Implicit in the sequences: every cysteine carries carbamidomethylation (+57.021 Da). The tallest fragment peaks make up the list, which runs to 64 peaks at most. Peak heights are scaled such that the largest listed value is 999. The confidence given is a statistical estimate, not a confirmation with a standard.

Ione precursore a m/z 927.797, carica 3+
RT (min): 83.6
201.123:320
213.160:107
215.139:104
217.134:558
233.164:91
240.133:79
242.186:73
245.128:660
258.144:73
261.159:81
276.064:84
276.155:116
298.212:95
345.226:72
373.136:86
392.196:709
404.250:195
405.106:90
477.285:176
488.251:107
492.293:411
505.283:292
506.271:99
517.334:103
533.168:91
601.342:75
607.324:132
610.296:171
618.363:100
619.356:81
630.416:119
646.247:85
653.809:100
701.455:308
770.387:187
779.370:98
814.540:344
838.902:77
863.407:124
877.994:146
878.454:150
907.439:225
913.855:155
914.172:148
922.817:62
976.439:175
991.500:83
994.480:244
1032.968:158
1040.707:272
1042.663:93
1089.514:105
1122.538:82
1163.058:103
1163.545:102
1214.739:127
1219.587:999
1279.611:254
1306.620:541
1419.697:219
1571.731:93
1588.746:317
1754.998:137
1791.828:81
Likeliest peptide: IVPFFILCDEQLSPQSHYDFGLR (0.99)
Mods: only the fixed ones; Elemental formula: C129H189N31O36S; Monoisotopic mass: 2780.3632 Da; Explained intensity: 47%; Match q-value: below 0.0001; From protein: Dynein heavy chain, cytoplasmic (DPMN_093307, A0A9D4R1R3); Residues: 2067-2089; Neutral mass: 2780.369 Da; Order taken from the database: I1-V2, P3-F4, E10-Q11, G21-R23
Explained peaks: 213.160 b2, 345.226 y3, 373.136 internal DEQ, 392.196 internal PFF, 405.106 internal CDE, 492.293 y4, 505.283 internal PFFI, 533.168 internal CDEQ, 607.324 y5, 610.296 y10²⁺, 618.363 internal PFFIL, 653.809 y11²⁺, 770.387 y6, 838.902 y14²⁺, 907.439 y7, 976.439 y16²⁺, 994.480 y8, 1032.968 y17²⁺, 1089.514 y18²⁺, 1122.538 y9, 1163.058 y19²⁺, 1219.587 y10, 1306.620 y11, 1419.697 y12, 1791.828 y15

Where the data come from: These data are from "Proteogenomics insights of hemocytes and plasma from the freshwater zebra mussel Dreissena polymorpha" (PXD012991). Sample species: Dreissena polymorpha. Proteolysis: trypsin. The peptides were measured on Q Exactive.